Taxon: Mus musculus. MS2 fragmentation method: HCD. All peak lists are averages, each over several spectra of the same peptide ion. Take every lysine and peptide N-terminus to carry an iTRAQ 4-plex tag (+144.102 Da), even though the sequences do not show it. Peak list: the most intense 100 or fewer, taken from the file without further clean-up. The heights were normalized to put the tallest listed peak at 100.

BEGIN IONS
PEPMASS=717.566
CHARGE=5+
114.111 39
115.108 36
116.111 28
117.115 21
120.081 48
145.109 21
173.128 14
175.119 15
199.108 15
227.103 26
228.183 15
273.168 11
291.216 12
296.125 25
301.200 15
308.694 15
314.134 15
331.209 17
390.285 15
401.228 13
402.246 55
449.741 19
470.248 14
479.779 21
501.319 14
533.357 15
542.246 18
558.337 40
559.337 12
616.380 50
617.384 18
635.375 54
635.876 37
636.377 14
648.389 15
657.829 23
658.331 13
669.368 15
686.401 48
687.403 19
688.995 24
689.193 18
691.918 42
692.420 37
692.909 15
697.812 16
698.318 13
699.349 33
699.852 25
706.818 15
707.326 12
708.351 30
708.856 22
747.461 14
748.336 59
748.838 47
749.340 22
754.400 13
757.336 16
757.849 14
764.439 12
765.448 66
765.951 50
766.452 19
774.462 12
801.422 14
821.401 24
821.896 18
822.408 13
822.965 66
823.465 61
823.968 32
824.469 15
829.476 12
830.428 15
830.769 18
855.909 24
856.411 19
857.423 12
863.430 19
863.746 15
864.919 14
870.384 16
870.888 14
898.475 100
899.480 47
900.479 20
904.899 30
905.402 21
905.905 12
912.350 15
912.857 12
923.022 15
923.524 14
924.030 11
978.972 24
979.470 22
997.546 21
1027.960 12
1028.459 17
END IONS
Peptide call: QQS[+79.9663]TGSDRLSQTPESLDFLKVPDQGVAGVR
Reliability: 85%
Could also be: QQST[+79.9663]GSDRLSQTPESLDFLKVPDQGVAGVR, 10%; QQSTGS[+79.9663]DRLSQTPESLDFLKVPDQGVAGVR, 5%
The peaks do not settle the modification site.
Source protein: Unconventional myosin-Ie (Myo1e, E9Q634)
Protein's organism: Mus musculus
Order not shown by the fragments: S3-Q11, P13-E14, S15-L16, G28-V29
Fragment ions under the best match:
- y1, 175.119
- y3, 331.209
- y4, 402.246
- y5, 501.319
- y6, 558.337
- y7, 686.401
- y8, 801.422
- y9, 898.475
- y9^2, 449.741
- y10, 997.546
- y11^2, 635.375
- y12^2, 691.918
- y13^2, 765.448
- y14^2, 822.965
- y16^2, 923.022
- b1, 273.168
- b2, 401.228
- b11^2, 706.818
- b12^2, 757.336
- b14^2, 870.384
- b17^2, 1027.960
- y7-NH3, 669.368
- b3-H3PO4, 470.248
- b11-H3PO4^2, 657.829
- b11-H2O^2, 697.812
- b12-H3PO4^2, 708.351
- b12-H2O^2, 748.336
- b14-H3PO4^2, 821.401
- b15-H3PO4^2, 864.919
- b15-H2O^2, 904.899
- b17-H3PO4^2, 978.972
- internal TP, 199.108
- internal PE, 227.103
- internal PES-H2O, 296.125
- internal PES, 314.134
- internal FLK, 533.357
- internal PESLD, 542.246
- internal DFLK, 648.389
- F immonium, 120.081
- whole tag, 145.109
- reporter ion, 114.111
- reporter ion, 115.108
- reporter ion, 116.111
- reporter ion, 117.115
- y6+i, 559.337
- y11^2+i, 635.876
- y11^2+2i, 636.377
- b11-H3PO4^2+i, 658.331
- y7+i, 687.403
- y12^2+i, 692.420
- b11-H2O^2+i, 698.318
- b11^2+i, 707.326
- b12-H3PO4^2+i, 708.856
- b12-H2O^2+i, 748.838
- b12-H2O^2+2i, 749.340
- b12^2+i, 757.849
- y13^2+i, 765.951
- y13^2+2i, 766.452
- b14-H3PO4^2+i, 821.896
- b14-H3PO4^2+2i, 822.408
- y14^2+i, 823.465
- y14^2+2i, 823.968
- y14^2+3i, 824.469
- b14^2+i, 870.888
- y9+i, 899.480
- y9+2i, 900.479
- b15-H2O^2+i, 905.402
- b15-H2O^2+2i, 905.905
- y16^2+i, 923.524
- y16^2+2i, 924.030
- b17-H3PO4^2+i, 979.470
- b17^2+i, 1028.459